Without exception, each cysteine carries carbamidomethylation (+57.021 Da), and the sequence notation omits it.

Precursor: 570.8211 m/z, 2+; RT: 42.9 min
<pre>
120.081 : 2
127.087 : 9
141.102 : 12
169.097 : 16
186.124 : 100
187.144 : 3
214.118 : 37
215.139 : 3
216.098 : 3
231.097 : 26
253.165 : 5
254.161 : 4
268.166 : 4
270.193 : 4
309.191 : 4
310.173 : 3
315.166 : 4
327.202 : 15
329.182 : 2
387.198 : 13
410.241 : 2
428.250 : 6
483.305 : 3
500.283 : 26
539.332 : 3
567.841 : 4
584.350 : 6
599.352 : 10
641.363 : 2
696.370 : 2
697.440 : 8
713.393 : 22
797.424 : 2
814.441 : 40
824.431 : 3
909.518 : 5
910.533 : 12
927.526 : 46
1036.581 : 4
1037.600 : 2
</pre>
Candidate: NVLTNVLRPD
Estimated probability: 0.99
Error: -1.9 ppm
Intensity explained: 81%
Bond coverage: 7 of 9
Protein: Partitioning defective 6 homolog beta (PARD6B, Q9BYG5)
Location: 114-123
Protein's organism: Homo sapiens
Peaks accounted for:
<pre>
120.081 : 2 [?]
127.087 : 9 [?]
141.102 : 12 [?]
169.097 : 16 [?]
186.124 : 100 [a2]
187.144 : 3 [LT-CO internal]
214.118 : 37 [b2]
215.139 : 3 [LT internal]
216.098 : 3 [TN internal]
231.097 : 26 [y2]
253.165 : 5 [?]
254.161 : 4 [RP internal]
268.166 : 4 [?]
270.193 : 4 [LR internal]
309.191 : 4 [b3-H2O]
310.173 : 3 [b3-NH3]
315.166 : 4 [TNV internal]
327.202 : 15 [b3]
329.182 : 2 [LTN internal]
387.198 : 13 [y3]
410.241 : 2 [b4-H2O]
428.250 : 6 [b4]
483.305 : 3 [NVLR internal]
500.283 : 26 [y4]
539.332 : 3 [?]
567.841 : 4 [?]
584.350 : 6 [?]
599.352 : 10 [y5]
641.363 : 2 [b6]
696.370 : 2 [y6-NH3]
697.440 : 8 [?]
713.393 : 22 [y6]
797.424 : 2 [?]
814.441 : 40 [y7]
824.431 : 3 [?]
909.518 : 5 [y8-H2O]
910.533 : 12 [?]
927.526 : 46 [y8]
1036.581 : 4 [?]
1037.600 : 2 [?]
</pre>

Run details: The sample material stems from Homo sapiens. Fragmentation = HCD.